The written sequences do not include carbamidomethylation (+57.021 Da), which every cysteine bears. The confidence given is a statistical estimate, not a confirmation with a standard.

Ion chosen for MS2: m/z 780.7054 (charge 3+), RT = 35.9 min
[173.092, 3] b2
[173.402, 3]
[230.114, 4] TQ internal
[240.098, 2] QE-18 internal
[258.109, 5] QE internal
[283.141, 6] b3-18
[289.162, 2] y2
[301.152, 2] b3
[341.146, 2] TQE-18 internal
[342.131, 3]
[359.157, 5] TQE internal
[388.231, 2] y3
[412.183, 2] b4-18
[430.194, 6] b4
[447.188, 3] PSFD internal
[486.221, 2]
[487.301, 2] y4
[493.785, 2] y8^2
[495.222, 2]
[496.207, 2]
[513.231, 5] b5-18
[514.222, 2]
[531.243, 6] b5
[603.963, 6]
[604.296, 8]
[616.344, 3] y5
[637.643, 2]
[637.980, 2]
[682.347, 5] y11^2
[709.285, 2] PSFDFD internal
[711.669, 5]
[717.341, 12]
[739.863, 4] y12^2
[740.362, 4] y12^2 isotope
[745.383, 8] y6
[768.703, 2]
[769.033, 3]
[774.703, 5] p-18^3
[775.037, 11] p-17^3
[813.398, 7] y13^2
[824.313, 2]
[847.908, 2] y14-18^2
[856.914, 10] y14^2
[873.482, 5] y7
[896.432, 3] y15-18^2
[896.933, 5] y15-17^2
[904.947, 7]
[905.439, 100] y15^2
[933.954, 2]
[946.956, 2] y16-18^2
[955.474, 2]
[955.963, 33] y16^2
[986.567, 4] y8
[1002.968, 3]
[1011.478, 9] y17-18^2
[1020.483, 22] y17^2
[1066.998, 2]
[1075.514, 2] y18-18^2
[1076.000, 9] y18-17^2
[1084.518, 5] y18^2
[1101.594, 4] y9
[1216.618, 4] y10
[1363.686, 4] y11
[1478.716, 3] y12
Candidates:
- ATQETPSFDFDDLKQ(deam)EVVNR [very strong, 99%]
PTMs: deamidation on Q15; Elemental formula: C101H154N26O38; Precursor error: +1.1 ppm; Intensity explained: 82%; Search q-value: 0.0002; Protein match: Uncharacterized protein (FEAC_02510, A0A0D8FY44); Residues: 2-21; Measured neutral mass: 2339.094 Da

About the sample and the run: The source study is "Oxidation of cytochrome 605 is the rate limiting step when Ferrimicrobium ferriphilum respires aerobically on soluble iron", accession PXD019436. Source species: Ferrimicrobium acidiphilum DSM 19497. The sample: run type: fraction series; strain: DSM 19497; material: cells; fraction: basic reverse phase fraction 07. Enzyme used for proteolysis: trypsin. MS/MS on Orbitrap Fusion, fragmentation by HCD.